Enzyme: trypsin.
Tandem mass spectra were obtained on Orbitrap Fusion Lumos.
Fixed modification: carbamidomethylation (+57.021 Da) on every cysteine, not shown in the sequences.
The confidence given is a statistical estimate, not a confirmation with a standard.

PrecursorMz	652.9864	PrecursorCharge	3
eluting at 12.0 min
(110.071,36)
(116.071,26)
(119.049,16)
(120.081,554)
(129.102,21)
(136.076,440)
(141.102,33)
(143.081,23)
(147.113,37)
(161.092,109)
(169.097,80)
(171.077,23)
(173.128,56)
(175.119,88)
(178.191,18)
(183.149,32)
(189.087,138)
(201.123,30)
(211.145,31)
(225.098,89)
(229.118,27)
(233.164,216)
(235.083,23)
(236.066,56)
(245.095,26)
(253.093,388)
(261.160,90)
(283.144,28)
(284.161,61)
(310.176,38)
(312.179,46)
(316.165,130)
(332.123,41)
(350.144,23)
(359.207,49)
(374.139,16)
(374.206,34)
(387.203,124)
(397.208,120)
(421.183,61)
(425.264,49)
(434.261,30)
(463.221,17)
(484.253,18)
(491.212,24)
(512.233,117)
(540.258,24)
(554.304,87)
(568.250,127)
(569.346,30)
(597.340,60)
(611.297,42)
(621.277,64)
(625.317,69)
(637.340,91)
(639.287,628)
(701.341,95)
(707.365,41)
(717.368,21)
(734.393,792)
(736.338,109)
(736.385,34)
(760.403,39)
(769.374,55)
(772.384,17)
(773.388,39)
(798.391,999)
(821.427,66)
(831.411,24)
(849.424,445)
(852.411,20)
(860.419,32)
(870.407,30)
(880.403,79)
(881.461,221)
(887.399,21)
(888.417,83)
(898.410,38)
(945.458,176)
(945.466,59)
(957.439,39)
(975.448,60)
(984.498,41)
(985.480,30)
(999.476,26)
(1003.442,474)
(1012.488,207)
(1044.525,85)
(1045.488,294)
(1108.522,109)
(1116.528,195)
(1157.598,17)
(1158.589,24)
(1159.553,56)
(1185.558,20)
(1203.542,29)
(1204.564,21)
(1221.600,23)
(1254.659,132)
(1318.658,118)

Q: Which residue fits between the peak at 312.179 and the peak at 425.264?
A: Gap of 113.085 observed, consistent with residue mass 113.084 for leucine or isoleucine (L/I).

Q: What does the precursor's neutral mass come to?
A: Applying (m/z − 1.00728) × 3 yields 1955.937 Da.

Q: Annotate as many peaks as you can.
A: y1 +R = 175.119; y2 +H = 312.179; y3 +L = 425.264; y4 +E = 554.304; y5 +M(+15.99) = 701.341; y6 +P = 798.391; y7 +F = 945.458; y8 +Y = 1108.522; y9 +L = 1221.600; y10 +P = 1318.658; b2 +DH = 253.093; b3 +P = 350.144; b4 +A = 421.183; b5 +F = 568.250; b6 +A = 639.287; b7 +P = 736.338; b8 +L = 849.424; b9 +Y = 1012.488; b10 +F = 1159.553; y5-CH4SO = 637.340; y6-CH4SO = 734.393; y7-CH4SO = 881.461; y8-CH4SO = 1044.525; y10-CH4SO = 1254.659; b2-H2O = 235.083; b6-H2O = 621.277; b8-H2O = 831.411; a2 = 225.098; a5 = 540.258; a8 = 821.427; a9 = 984.498; int(PA-CO) = 141.102; int(PA) = 169.097; int(PL-CO) = 183.149; int(PL) = 211.145; int(PM(+15.99)) = 245.095; int(PAF) = 316.165; int(PM(+15.99)E) = 374.139; int(PLY) = 374.206; int(PAFA) = 387.203; int(PAFAP) = 484.253; int(PAFAPL) = 597.340; immonium H = 110.071; immonium F = 120.081; immonium Y = 136.076

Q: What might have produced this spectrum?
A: DHPAFAPLYFPM(+15.99)ELHR
Certainty: 99%
Alternative assignments: none

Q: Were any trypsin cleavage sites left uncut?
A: The peptide contains none.

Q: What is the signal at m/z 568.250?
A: m/z 568.250 corresponds to b5, i.e. the first 5 residues (DHPAF), charge 1+.

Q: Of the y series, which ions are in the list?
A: y1, y2, y3, y4, y5, y6, y7, y8, y9 and y10.